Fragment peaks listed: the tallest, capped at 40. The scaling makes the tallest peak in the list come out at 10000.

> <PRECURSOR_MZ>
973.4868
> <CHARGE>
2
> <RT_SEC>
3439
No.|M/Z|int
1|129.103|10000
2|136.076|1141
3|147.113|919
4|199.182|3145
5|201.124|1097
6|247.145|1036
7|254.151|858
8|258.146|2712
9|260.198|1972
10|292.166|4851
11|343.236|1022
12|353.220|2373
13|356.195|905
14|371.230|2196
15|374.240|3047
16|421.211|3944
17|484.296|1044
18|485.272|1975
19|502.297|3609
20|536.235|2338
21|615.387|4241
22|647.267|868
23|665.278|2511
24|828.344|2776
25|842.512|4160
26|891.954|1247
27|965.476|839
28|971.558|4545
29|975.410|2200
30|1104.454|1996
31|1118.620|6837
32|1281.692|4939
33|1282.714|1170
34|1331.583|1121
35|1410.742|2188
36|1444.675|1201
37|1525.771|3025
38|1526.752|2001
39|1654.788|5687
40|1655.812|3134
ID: YKEDEYFENIIQNLK
Conf.: firm, 99%
PTMs: none
Mass error: +6.2 ppm
Intensity explained: 81%
Source protein: Neprilysin (MME, P08473)
Location: 502-516
Species: Homo sapiens
Matched peaks:
m/z 147.113: y1
m/z 260.198: y2
m/z 374.240: y3
m/z 502.297: y4
m/z 615.387: y5
m/z 842.512: y7
m/z 971.558: y8
m/z 1118.620: y9
m/z 1281.692: y10
m/z 1410.742: y11
m/z 1525.771: y12
m/z 1654.788: y13
m/z 891.954: y14²⁺
m/z 292.166: b2
m/z 421.211: b3
m/z 536.235: b4
m/z 665.278: b5
m/z 828.344: b6
m/z 975.410: b7
m/z 1104.454: b8
m/z 1331.583: b10
m/z 1444.675: b11
m/z 129.103: y1-H2O
m/z 485.272: y4-NH3
m/z 647.267: b5-H2O
m/z 258.146: internal KE
m/z 356.195: internal IQN
m/z 136.076: imm. Y

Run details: This sample is of Homo sapiens origin. Precursor fragmentation: HCD.